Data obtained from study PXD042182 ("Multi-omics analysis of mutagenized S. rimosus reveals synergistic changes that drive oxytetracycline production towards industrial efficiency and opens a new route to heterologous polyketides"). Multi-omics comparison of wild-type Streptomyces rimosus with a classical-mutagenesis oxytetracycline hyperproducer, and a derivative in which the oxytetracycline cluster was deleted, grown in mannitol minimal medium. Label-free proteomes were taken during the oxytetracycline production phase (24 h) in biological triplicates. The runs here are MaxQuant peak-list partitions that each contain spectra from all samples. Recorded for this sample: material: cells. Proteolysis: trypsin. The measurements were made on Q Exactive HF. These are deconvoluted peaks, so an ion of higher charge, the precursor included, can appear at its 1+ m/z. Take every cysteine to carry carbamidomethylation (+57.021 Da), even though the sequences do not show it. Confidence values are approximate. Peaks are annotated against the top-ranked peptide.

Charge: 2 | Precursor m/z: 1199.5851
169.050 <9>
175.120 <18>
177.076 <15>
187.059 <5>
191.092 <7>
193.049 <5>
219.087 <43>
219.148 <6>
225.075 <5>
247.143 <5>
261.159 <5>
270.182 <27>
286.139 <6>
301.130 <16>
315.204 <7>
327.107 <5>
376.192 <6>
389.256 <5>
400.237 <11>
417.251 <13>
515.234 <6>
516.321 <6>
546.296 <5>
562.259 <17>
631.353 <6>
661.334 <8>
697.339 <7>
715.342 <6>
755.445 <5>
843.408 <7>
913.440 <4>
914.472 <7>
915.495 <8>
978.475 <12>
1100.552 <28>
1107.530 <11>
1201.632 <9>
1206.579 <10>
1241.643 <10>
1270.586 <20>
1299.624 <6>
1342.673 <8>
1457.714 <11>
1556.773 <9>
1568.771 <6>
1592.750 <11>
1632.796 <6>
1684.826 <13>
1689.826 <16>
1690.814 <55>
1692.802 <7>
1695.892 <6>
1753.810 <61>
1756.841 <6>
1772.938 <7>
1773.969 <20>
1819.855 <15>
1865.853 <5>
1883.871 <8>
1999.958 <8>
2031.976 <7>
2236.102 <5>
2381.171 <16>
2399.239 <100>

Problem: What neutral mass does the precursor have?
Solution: It is 2397.156 Da, since (m/z − 1.00728) × 2 gives that value.

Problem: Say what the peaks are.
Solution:
mz,ion
175.120,y1
270.182,b3
286.139,internal VGE
376.192,y3
389.256,a4
417.251,b4
516.321,b5
562.259,y5
661.334,y6
914.472,y9-CH4SO
978.475,y9
1107.530,y10
1206.579,y11-CH4SO
1270.586,y11
1689.826,y16-CH4SO
1753.810,y16
1865.853,y17-NH3

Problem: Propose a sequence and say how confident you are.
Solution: GVLFVEPGTEVYEGM(+15.99)IVGENSR
Assignment confidence: 0.99
Close rivals: none found